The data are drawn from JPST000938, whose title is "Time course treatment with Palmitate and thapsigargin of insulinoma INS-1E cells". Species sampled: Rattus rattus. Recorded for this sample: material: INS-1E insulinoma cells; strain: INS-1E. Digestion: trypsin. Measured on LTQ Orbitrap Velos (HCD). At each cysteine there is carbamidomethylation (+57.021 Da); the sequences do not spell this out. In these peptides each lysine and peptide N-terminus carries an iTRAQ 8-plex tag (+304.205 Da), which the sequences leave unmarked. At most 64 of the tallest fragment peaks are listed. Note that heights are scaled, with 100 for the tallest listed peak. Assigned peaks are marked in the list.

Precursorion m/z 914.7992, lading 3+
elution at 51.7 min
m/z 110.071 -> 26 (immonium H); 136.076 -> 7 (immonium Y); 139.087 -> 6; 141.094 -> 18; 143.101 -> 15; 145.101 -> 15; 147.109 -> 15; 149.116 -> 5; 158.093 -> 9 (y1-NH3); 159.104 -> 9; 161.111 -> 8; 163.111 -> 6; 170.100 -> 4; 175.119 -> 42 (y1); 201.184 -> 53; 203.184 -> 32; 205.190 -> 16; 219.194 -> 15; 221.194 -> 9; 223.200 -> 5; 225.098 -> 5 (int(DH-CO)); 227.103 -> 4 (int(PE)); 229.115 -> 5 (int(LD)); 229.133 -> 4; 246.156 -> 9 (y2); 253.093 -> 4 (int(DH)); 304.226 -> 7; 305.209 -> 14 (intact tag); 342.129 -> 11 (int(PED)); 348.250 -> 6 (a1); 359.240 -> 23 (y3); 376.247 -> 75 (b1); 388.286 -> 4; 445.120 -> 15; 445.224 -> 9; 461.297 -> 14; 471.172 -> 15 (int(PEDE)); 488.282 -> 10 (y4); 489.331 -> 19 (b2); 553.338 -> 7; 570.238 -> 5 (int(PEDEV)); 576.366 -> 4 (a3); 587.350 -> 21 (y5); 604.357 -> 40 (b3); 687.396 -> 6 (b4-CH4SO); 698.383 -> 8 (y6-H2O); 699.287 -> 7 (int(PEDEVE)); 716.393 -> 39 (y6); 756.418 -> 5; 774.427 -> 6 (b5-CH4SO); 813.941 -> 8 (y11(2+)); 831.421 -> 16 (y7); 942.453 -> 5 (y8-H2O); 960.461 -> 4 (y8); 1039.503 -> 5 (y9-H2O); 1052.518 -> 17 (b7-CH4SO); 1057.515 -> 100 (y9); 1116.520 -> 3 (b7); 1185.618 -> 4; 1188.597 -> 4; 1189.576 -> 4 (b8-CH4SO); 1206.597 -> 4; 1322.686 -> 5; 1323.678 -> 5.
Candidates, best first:
#1 ALDM(+15.99)SYDHKPEDEVELAR (0.99)
Mass error: -1.2 ppm | Backbone bonds with an ion: 13 of 17 | Protein match: Protein phosphatase 1G (Ppm1g, F1LNI5) | Protein positions: 356-373 | Residues whose order the peaks leave open: M4-D7, H8-K9